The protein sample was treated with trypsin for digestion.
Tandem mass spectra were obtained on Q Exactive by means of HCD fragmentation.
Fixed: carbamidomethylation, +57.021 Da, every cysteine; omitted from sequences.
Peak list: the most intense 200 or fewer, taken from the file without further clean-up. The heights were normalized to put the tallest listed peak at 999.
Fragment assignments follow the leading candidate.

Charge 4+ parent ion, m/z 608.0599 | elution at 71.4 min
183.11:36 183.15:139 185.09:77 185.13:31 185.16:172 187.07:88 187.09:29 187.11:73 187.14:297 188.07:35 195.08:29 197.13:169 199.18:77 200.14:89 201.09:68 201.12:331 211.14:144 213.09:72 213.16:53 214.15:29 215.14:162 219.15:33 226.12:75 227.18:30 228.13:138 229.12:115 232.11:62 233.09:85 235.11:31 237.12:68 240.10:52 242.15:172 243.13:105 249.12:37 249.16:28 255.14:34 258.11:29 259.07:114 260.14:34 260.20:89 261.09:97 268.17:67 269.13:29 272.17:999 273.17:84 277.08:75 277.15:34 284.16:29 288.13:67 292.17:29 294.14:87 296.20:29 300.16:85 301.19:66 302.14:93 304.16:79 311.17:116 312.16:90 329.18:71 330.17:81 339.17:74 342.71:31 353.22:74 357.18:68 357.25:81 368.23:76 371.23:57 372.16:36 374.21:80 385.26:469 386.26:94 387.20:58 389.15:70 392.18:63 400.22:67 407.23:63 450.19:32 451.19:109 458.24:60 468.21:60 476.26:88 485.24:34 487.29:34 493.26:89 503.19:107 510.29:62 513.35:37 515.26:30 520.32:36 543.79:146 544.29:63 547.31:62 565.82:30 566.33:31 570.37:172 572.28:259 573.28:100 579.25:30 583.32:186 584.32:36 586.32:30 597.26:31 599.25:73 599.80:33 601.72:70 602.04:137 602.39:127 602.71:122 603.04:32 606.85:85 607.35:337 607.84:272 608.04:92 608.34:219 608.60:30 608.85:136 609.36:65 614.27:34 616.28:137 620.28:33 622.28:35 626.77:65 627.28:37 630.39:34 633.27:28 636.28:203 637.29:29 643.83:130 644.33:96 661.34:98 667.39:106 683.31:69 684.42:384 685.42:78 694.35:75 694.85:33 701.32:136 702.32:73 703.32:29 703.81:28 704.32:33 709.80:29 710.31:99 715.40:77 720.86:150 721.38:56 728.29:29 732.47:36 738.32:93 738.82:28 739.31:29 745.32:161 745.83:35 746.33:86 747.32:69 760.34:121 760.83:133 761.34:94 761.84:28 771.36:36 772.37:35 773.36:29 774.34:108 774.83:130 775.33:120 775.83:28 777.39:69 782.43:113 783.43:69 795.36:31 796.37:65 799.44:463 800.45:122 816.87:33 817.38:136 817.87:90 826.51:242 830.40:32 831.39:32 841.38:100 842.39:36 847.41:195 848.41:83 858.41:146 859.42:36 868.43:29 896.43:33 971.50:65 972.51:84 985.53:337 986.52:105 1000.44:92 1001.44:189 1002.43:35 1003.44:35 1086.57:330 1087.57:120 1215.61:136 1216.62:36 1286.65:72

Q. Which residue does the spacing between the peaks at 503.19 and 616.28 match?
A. The gap is 113.09, which matches leucine or isoleucine (L/I), residue mass 113.08.

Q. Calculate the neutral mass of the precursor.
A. Subtract 1.00728 from the m/z and multiply the result by 4: 2428.210 Da.

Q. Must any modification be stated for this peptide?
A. No.

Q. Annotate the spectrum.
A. 233.09 (a2); 261.09 (b2); 302.14 (int(TAE)); 329.18 (y8(3+)); 339.17 (int(NLE-H2O)); 342.71 (y6(2+)); 357.18 (int(NLE)); 368.23 (y3-NH3); 385.26 (y3); 386.26 (y3+i); 389.15 (b3); 400.22 (y7(2+)); 485.24 (int(EQNL)); 493.26 (y8(2+)); 503.19 (b4); 513.35 (y4); 543.79 (y9(2+)); 544.29 (y9(2+)+i); 570.37 (y5); 599.25 (b5-NH3); 599.80 (y10-NH3(2+)); 616.28 (b5); 643.83 (y11(2+)); 644.33 (y11(2+)+i); 667.39 (y6-NH3); 684.42 (y6); 685.42 (y6+i); 694.35 (y12(2+)); 694.85 (y12(2+)+i); 720.86 (y13-H2O(2+)); 728.29 (b6-NH3); 745.32 (b6); 746.33 (b6+i); 782.43 (y7-NH3); 783.43 (y7-NH3+i); 799.44 (y7); 800.45 (y7+i); 841.38 (b7-NH3); 842.39 (b7-NH3+i); 858.41 (b7); 859.42 (b7+i); 971.50 (b8); 985.53 (y8); 986.52 (y8+i); 1086.57 (y9); 1087.57 (y9+i); 1215.61 (y10); 1216.62 (y10+i); 1286.65 (y11)

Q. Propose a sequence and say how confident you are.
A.
#1 MEQNLELLATAETWDNGKPIR, probability 99%

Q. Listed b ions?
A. b2, b3, b4, b5, b6, b7 and b8.

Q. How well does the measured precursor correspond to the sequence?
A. From the calculated m/z, 608.0587, an error of +2.0 ppm follows.

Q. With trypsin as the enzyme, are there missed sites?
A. No missed cleavages.